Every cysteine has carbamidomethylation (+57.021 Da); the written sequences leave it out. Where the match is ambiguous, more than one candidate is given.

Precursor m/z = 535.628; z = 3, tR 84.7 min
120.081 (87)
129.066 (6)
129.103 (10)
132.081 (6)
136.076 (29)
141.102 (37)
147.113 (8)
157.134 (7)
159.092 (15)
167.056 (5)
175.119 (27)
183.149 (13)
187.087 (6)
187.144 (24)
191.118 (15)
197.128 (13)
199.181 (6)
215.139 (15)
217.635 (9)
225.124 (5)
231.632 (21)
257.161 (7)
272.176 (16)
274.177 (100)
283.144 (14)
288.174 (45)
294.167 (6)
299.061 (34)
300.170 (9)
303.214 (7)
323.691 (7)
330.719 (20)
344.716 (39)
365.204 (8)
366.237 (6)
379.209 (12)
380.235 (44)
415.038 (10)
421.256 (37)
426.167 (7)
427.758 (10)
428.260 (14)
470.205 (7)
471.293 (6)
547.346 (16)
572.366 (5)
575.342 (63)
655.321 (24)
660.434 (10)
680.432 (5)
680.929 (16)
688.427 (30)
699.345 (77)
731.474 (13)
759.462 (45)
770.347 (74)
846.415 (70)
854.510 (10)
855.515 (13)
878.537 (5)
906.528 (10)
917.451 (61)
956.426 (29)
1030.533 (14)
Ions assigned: 175.119 [y1]; 421.256 [y3]; 699.345 [y5]; 846.415 [y6]; 917.451 [y7]; 1030.533 [y8]; 294.167 [b2]; 365.204 [b3]; 231.632 [b4++]; 575.342 [b5]; 288.174 [b5++]; 688.427 [b6]; 344.716 [b6++]; 759.462 [b7]; 380.235 [b7++]; 906.528 [b8]; 257.161 [y2-NH3]; 547.346 [a5]; 660.434 [a6]; 878.537 [a8]; 426.167 [internal FYD]; 120.081 [immonium F]; 136.076 [immonium Y]
Best candidate: HRAPILAFYDFVR
Posterior probability: 0.99
Not ruled out: none
Modifications: none
Share of listed intensity explained: 53%
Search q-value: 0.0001
Neutral mass: 1603.862 Da
Order not fixed by the main ion series: H1-R2, Y9-D10, F11-V12
Likely interfering peptide: IWDFEGFR (2+, m/z 535.26): 300.170 [b2]; 379.209 [y3]; 655.321 [y5]; 770.347 [y6]; 956.426 [y7]

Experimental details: organism=Methylocystis hydrogenophila. Sample details: strain: SC2; material: cells. Proteins were subjected to digestion with trypsin. For these measurements the instrument was Q Exactive.